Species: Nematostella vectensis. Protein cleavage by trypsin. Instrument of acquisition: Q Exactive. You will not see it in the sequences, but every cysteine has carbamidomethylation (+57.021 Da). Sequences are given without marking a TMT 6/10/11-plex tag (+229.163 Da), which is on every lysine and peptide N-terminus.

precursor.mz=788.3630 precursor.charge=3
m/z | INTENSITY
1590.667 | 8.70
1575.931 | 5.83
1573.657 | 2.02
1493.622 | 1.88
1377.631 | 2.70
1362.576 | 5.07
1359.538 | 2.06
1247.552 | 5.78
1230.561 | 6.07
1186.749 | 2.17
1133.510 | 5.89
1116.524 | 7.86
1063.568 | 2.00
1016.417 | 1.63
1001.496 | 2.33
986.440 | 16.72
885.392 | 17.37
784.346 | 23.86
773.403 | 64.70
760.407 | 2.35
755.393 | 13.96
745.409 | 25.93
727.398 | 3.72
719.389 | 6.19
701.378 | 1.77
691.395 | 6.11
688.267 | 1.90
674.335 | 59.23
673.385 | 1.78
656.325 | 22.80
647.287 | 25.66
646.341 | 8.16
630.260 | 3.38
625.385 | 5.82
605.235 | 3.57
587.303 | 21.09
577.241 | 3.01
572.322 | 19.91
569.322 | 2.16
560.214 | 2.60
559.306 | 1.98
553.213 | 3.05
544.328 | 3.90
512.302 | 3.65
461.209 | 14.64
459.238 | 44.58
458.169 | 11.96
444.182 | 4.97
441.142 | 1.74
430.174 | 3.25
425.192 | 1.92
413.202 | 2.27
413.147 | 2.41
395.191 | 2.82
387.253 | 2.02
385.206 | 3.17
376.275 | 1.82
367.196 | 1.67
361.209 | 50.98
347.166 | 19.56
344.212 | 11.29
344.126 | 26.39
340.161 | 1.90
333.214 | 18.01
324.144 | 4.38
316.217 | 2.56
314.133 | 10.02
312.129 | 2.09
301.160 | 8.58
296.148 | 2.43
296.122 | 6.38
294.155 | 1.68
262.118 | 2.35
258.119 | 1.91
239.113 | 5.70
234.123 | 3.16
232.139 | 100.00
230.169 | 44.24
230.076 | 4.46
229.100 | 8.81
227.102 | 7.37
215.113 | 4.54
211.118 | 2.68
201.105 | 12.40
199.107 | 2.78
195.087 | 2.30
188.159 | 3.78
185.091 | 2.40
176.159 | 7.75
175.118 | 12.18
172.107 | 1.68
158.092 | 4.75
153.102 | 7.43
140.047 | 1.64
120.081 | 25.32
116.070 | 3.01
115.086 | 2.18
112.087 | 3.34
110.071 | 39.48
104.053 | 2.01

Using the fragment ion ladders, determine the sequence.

The precursor at m/z 788.3630, charge 3+, has a neutral mass of 2362.067 Da.

Reading from the C-terminal end, the y series starts at water plus a proton (19.018):
y1 175.118: +156.100 = R
y2 232.139: +57.021 = G
y3 347.166: +115.027 = D
y4 461.209: +114.043 = N
y5 647.287: +186.078 = W
y6 784.346: +137.059 = H
y7 885.392: +101.046 = T
y8 986.440: +101.048 = T
y9 1133.510: +147.070 = F
y10 1247.552: +114.042 = N
y11 1362.576: +115.024 = D
y12 1493.622: +131.046 = M
y13 1590.667: +97.045 = P
Taking the last y ion from MH+ leaves 772.41 = unidentified residues

b ions read from the N-terminal end; the starting point is a proton (1.007):
b1 361.209: +360.202 = M with the terminal +229.16
b3 587.303: +226.094 = a gap that could be E + P
b4 674.335: +87.032 = S
b5 773.403: +99.068 = V
b7 1001.496: +228.093 = a gap that could be D + L/I, or E + V, or M + P, or N + N
b8 1116.524: +115.028 = D
b9 1230.561: +114.037 = N
b10 1377.631: +147.070 = F

Partial sequence: M{226.094}SVPMDNFTTHWNDGR.

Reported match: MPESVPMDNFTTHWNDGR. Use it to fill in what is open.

226.094 Da is PE, whose residues add up to 226.095.
Peptide mass: 2362.067 Da (calculated).

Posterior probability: 99%
Peak identities:
y1: 175.118
y2: 232.139
y3: 347.166
y4: 461.209
y5: 647.287
y5^2: 324.144
y6: 784.346
y7: 885.392
y8: 986.440
y9: 1133.510
y10: 1247.552
y11: 1362.576
y12: 1493.622
y13: 1590.667
b1: 361.209
b3: 587.303
b4: 674.335
b5: 773.403
b7: 1001.496
b8: 1116.524
b9: 1230.561
b10: 1377.631
y1-NH3: 158.092
y2-NH3: 215.113
y4-NH3: 444.182
y5-NH3: 630.260
b4-H2O: 656.325
b5-H2O: 755.393
a1: 333.214
a3: 559.306
a4: 646.341
a5: 745.409
internal-PE-CO: 199.107
internal-PM-CO: 201.105
internal-TH-CO: 211.118
internal-PE: 227.102
internal-PM: 229.100
internal-DN: 230.076
internal-NF-CO: 234.123
internal-TH: 239.113
internal-NF: 262.118
internal-PES-H2O: 296.122
internal-PES: 314.133
internal-TTH: 340.161
internal-PMD: 344.126
internal-PESV: 413.202
internal-THW: 425.192
internal-PMDN: 458.169
internal-HWND: 553.213
internal-PMDNF: 605.235
Imm-M: 104.053
Imm-H: 110.071
Imm-R-NH3: 112.087
Imm-F: 120.081
whole tag: 230.169